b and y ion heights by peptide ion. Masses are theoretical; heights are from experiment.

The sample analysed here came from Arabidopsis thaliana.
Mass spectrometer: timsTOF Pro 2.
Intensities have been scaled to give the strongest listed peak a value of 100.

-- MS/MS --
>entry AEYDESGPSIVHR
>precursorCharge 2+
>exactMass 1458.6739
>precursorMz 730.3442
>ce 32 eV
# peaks
[312.178, 40%] "y2"
[364.150, 71%] "b3"
[411.246, 26%] "y3"
[608.220, 31%] "b5"
[611.362, 26%] "y5"
[708.415, 36%] "y6"
[765.437, 100%] "y7"
[852.469, 28%] "y8"
[981.511, 79%] "y9"
[1049.442, 19%] "b10"
[1148.511, 21%] "b11"
[1259.601, 35%] "y11"

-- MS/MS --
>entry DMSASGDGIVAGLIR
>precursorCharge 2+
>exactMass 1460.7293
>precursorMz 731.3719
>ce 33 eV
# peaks
[334.107, 6%] "b3"
[405.144, 18%] "b4"
[458.309, 42%] "y4"
[529.346, 100%] "y5"
[628.414, 73%] "y6"
[741.498, 17%] "y7"
[798.520, 44%] "y8"
[834.330, 56%] "b9"
[913.547, 35%] "y9"
[970.568, 32%] "y10"
[1057.600, 61%] "y11"
[1128.637, 58%] "y12"
[1215.669, 38%] "y13"

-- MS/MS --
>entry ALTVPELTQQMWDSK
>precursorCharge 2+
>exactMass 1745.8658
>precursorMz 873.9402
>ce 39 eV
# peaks
[535.251, 67%] "y4"
[666.292, 100%] "y5"
[794.350, 39%] "y6"
[1023.456, 92%] "y8"
[1136.541, 87%] "y9"
[1265.583, 38%] "y10"
[1362.636, 80%] "y11"

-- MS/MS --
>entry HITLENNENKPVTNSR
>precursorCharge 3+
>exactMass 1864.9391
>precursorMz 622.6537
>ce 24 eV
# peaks
[352.198, 79%] "b3"
[458.254, 96%] "y8++"
[477.242, 61%] "y4"
[673.363, 58%] "y6"
[701.339, 97%] "y12++"
[757.882, 100%] "y13++"
[808.405, 67%] "y14++"
[864.947, 60%] "y15++"
[915.501, 74%] "y8"
[951.453, 45%] "b8"
[1193.591, 46%] "b10"

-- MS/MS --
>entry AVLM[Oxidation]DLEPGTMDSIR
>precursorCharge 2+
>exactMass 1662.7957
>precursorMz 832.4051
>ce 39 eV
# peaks
[284.197, 86%] "b3"
[288.203, 94%] "y2"
[431.232, 68%] "b4"
[546.259, 73%] "b5"
[621.302, 100%] "y5"
[659.343, 33%] "b6"
[779.372, 88%] "y7"
[788.386, 55%] "b7"
[876.424, 95%] "y8"
[1005.467, 84%] "y9"
[1118.551, 53%] "y10"
[1233.578, 54%] "y11"

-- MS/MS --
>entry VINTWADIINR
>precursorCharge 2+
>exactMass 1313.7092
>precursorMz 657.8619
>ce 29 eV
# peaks
[213.160, 13%] "b2"
[289.162, 58%] "y2"
[402.246, 42%] "y3"
[428.250, 100%] "b4"
[515.330, 44%] "y4"
[614.330, 45%] "b5"
[630.357, 26%] "y5"
[685.367, 27%] "b6"
[701.394, 38%] "y6"
[800.394, 8%] "b7"
[887.473, 47%] "y7"
[988.521, 11%] "y8"
[1102.564, 19%] "y9"
[1215.648, 27%] "y10"